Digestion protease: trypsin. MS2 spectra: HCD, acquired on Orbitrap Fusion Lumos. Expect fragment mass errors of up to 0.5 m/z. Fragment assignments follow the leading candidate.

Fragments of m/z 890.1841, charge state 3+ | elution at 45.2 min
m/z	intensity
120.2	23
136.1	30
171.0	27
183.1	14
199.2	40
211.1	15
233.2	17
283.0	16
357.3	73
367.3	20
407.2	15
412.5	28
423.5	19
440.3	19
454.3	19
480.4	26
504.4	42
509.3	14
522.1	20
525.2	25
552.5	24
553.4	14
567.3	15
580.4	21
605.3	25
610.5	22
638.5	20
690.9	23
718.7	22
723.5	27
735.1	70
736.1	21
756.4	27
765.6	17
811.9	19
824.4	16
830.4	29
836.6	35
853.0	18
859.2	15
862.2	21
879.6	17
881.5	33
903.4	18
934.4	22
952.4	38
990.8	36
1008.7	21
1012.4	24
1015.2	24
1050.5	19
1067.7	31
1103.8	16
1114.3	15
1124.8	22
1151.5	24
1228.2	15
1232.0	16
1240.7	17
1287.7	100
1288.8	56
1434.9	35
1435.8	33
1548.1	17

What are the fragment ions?
mz,ion
357.3,y3 +PLK
504.4,y4 +F
605.3,y5 +T
881.5,y7 +YI
952.4,y8 +A
1067.7,y9 +D
1287.7,y11 +GY
1434.9,y12 +F
199.2,b2 +VV
440.3,b5 +AGI
610.5,b7 +LG
723.5,b8 +L
836.6,b9 +L
454.3,b10(2+) +A
1008.7,b11 +T
859.2,b17(2+)
765.6,y13-H2O(2+)
552.5,b12-H2O(2+)
879.6,a10
120.2,Imm-F
136.1,Imm-Y
1288.8,y11+i
1435.8,y12+i

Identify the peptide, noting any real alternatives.
VVAGILGLLATLLFGYDAYITFPLK (99%)

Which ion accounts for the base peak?
The peak at m/z 1287.7 is assigned to y11, which represents the last 11 residues (GYDAYITFPLK), charge 1+.

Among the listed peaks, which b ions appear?
b2, b5, b7, b8, b9, b10, b11 and b17.